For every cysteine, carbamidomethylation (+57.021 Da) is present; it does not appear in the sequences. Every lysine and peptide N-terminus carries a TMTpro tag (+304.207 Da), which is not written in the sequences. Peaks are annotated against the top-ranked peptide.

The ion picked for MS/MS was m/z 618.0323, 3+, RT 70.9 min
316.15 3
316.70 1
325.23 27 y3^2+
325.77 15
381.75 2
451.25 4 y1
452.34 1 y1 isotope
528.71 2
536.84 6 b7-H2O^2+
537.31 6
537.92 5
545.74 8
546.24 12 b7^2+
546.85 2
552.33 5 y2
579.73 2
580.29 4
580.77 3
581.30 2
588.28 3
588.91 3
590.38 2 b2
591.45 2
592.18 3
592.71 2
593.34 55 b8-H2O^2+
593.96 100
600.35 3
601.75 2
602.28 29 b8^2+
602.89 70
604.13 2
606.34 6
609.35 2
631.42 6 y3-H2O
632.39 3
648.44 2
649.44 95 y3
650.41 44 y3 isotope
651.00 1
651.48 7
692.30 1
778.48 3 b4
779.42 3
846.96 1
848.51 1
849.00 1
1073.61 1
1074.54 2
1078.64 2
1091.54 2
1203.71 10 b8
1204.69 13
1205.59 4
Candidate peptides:
- VWTSPNTLPTK 99%
Modified residues: only the fixed ones | Monoisotopic mass: 1851.0751 Da | Error: -0.0 ppm | Share of listed intensity explained: 50% | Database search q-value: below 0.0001 | Measured neutral mass: 1851.075 Da

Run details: Origin (species): Streptomyces formicae. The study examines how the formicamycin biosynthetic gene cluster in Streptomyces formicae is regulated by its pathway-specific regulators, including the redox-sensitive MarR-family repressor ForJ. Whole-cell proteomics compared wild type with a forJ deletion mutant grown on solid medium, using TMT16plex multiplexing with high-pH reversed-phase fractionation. Experimental condition: material: whole-cell biomass; medium: SFM agar; time: 5 days growth. Peptides were produced with trypsin as the protease. The instrument in this experiment was Orbitrap Eclipse; ions were fragmented by CID. Fragment masses are of low resolution, good to about 0.5 m/z.